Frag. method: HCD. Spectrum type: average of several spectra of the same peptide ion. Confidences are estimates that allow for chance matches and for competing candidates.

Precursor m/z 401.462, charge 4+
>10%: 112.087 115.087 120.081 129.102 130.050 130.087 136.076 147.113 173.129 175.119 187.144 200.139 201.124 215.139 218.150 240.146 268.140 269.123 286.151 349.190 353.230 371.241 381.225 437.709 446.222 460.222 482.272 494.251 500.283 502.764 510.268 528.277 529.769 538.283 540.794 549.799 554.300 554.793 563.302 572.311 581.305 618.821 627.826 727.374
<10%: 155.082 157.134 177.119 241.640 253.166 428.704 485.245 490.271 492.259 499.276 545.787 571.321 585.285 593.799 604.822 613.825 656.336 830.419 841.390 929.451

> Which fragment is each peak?
y1+ +K (147.11); y2+ +A (218.15); y3+ +M (349.19); y7++ (446.22); y8++ +L (502.76); y9++ +A (538.28); b2+ +ER (286.15); b4+ +LE (528.28); b8++ (499.28); b10++ +EQ (627.83); y1-H2O+ (129.10); y1-NH3+ (130.09); y2-H2O+ (200.14); y2-NH3+ (201.12); y4-NH3+ (460.22); y7-NH3++ (437.71); y8-NH3++ (494.25); y9-NH3++ (529.77); y10-H2O++ (593.80); b2-H2O+ (268.14); b2-NH3+ (269.12); b3-H2O+ (381.23); b4-H2O+ (510.27); b5-H2O+ (581.31); b8-H2O++ (490.27); b9-H2O++ (554.79); b10-H2O++ (618.82); a3+ (371.24); a4+ (500.28); imm. R-NH3 (112.09)

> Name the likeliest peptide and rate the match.
ERLEALREEQMAK
Certainty: very strong

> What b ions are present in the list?
b2, b4, b8 and b10.

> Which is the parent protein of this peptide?
Glutamate--tRNA ligase (gltX, P04805), residues 103 to 115.

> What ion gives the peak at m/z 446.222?
m/z 446.222 represents y7++, namely the last 7 residues (REEQMAK), charge 2+.

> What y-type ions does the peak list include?
y1, y2, y3, y7, y8 and y9.